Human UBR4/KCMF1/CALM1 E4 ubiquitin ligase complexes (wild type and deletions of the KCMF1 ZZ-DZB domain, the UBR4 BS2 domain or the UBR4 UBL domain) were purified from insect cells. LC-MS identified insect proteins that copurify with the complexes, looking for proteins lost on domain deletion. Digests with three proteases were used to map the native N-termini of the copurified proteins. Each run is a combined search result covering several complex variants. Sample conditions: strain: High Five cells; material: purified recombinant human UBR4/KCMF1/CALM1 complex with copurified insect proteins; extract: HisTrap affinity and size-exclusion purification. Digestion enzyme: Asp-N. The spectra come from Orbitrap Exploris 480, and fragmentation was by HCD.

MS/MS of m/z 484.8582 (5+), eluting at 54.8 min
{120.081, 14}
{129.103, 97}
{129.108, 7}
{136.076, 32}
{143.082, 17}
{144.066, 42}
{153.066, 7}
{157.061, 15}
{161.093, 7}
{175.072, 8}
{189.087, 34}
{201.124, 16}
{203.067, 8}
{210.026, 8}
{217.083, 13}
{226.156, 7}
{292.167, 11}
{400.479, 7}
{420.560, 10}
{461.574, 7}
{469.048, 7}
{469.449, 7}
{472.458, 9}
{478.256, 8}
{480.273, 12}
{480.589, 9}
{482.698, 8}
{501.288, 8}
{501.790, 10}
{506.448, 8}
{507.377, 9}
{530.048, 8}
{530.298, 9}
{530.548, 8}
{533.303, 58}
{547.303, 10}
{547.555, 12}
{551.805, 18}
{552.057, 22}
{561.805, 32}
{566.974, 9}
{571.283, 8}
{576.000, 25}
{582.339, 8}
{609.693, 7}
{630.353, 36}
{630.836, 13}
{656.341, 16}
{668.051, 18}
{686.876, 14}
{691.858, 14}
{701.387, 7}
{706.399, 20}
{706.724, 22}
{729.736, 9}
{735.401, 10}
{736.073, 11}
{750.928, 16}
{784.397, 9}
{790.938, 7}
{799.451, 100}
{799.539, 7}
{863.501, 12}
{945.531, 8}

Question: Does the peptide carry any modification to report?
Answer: Modifications to report: none.

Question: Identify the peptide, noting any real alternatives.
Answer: DTSDLYKPKLHYLSRRNNIS, 0.99

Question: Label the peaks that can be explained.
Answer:
- immonium Y, 136.076
- internal SD-CO, 175.072
- a2, 189.087
- y2-H2O, 201.124
- internal SD, 203.067
- b2, 217.083
- internal KP, 226.156
- internal YK, 292.167
- y10 3+, 420.560
- y8 2+, 480.273
- y13 3+, 533.303
- y9 2+, 561.805
- y14 3+, 576.000
- y15 3+, 630.353
- y16 3+, 668.051
- y11 2+, 686.876
- y17 3+, 706.399
- y18 3+, 735.401
- y12 2+, 750.928
- y13-NH3 2+, 790.938
- y13 2+, 799.451
- y14 2+, 863.501

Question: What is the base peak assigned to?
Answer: The peak at m/z 799.451 is assigned to y13 2+, which represents the last 13 residues (PKLHYLSRRNNIS), charge 2+.

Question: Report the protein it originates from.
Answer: Biorientation of chromosomes in cell division protein 1-like 1 isoform X1 (LOC113494958, A0A7E5VM79), residues 1252 to 1271.

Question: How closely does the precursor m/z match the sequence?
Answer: Since the calculated m/z is 484.8594, the error works out to -2.6 ppm.